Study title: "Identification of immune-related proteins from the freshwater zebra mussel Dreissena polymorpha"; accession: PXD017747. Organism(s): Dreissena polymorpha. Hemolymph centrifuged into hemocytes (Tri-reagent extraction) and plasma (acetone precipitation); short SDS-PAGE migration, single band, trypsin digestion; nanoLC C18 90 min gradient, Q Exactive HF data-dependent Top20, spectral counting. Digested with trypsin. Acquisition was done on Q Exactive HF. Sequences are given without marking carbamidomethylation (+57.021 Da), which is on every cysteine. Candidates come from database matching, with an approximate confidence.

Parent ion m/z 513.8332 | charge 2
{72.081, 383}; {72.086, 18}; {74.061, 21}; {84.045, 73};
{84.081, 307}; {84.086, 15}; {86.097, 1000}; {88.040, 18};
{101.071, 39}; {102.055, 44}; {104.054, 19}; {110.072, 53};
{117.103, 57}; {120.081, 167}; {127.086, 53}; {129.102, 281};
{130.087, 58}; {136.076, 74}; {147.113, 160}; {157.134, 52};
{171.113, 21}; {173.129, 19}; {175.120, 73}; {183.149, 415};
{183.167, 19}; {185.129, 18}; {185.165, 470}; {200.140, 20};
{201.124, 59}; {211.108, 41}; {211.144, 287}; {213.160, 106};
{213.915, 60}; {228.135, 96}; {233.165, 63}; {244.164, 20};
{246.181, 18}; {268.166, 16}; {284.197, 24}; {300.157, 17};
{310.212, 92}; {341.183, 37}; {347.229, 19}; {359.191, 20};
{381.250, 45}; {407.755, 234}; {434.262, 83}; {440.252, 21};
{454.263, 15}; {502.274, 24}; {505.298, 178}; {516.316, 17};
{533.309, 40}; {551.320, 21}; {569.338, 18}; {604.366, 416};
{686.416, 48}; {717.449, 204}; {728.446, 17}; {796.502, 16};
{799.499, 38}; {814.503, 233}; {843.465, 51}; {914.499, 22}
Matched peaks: 147.113 y1, 246.181 y2, 347.229 y3, 434.262 y4, 505.298 y5, 604.366 y6, 717.449 y7, 814.503 y8, 407.755 y8++, 213.160 b2, 310.212 b3, 129.102 y1-H2O, 130.087 y1-NH3, 185.165 a2, 171.113 int. VA, 173.129 int. TV-CO, 183.149 int. PL-CO, 201.124 int. TV, 211.144 int. PL, 284.197 int. LVA, 359.191 int. VAST, 381.250 int. PLVA, 72.081 immonium V, 74.061 immonium T, 84.081 immonium K-NH3, 86.097 immonium L/I
Peptide call: IVPLVASTVK
Conf.: very high
Other possibilities: -
Theoretical neutral mass: 1025.6485 Da
Precursor mass error: +3.3 ppm
Intensity explained: 77%
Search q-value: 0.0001
Taxon: Dreissena polymorpha
Precursor neutral mass: 1025.652 Da